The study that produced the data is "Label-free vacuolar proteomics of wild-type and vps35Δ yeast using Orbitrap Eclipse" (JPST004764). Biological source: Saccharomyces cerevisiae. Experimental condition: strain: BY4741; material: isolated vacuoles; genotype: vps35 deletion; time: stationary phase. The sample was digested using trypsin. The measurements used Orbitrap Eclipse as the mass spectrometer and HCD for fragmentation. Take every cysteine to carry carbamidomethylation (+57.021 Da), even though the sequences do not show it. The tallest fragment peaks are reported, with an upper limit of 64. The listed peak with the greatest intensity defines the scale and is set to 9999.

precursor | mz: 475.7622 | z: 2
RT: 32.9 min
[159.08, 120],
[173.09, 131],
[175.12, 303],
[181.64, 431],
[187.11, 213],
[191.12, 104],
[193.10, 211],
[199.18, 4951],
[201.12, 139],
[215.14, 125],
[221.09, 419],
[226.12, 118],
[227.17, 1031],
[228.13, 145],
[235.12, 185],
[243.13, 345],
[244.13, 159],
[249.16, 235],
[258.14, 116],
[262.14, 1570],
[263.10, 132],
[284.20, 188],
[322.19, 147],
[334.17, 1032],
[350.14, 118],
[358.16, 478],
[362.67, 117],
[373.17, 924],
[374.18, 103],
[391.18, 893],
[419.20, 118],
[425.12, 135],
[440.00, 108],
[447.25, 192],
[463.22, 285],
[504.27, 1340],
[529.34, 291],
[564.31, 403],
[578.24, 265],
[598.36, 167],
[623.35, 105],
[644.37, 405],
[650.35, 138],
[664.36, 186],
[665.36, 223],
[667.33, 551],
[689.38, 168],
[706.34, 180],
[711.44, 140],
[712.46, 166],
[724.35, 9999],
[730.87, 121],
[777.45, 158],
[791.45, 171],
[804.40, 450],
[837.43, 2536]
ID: LLGYLEDK
Probability: 99%
PTMs: none | Formula: C44H71N9O14 | Error: -2.3 ppm | Explained intensity: 80% | Cleavages seen: 6 of 7 | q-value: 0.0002 | Protein: Vacuolar protein 8 (VAC8, P39968) | Protein's organism: Saccharomyces cerevisiae | Precursor neutral mass: 949.510 Da | Stretches of unproven order: D7-K8
Assignments: internal-GY-CO = 193.10 | a2 = 199.18 | internal-LE-CO = 215.14 | internal-GY = 221.09 | b2 = 227.17 | internal-LE = 243.13 | y2-H2O = 244.13 | y2 = 262.14 | b3 = 284.20 | internal-LGY = 334.17 | internal-LED = 358.16 | y6++ = 362.67 | y3-H2O = 373.17 | y3 = 391.18 | internal-GYLE = 463.22 | y4 = 504.27 | y5 = 667.33 | b6 = 689.38 | y6-H2O = 706.34 | y6 = 724.35 | y7 = 837.43